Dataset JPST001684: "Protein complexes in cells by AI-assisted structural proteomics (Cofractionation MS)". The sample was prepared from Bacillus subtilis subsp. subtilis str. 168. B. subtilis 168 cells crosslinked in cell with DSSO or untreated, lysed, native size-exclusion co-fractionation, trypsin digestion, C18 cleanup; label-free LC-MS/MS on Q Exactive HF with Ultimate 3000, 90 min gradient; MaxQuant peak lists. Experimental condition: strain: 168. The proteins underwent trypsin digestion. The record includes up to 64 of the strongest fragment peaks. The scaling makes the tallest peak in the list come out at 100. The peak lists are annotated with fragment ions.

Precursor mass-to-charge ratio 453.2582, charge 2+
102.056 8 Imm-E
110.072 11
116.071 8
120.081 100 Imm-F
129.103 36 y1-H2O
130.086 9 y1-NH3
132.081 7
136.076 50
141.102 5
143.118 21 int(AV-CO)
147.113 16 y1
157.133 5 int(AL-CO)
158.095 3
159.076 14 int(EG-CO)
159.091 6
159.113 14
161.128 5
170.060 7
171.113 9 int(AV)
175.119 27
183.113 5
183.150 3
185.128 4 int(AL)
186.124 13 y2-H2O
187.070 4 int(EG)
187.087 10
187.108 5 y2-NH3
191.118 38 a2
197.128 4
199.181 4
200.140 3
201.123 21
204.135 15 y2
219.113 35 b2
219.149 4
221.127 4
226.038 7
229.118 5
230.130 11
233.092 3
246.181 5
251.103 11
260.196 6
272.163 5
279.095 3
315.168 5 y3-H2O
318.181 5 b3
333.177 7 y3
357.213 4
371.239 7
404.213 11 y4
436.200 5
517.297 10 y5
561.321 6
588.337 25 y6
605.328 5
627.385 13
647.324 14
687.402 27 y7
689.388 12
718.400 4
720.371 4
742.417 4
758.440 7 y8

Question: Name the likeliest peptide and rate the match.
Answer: FAVALAEGK
Assignment confidence: 0.99

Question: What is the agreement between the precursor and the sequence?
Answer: The theoretical value, m/z 453.2582, yields a relative error of 0.0 ppm.

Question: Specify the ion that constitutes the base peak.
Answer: The peak at m/z 120.081 belongs to Imm-F, i.e. the immonium ion of phenylalanine.

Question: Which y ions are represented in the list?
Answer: y1, y2, y3, y4, y5, y6, y7 and y8.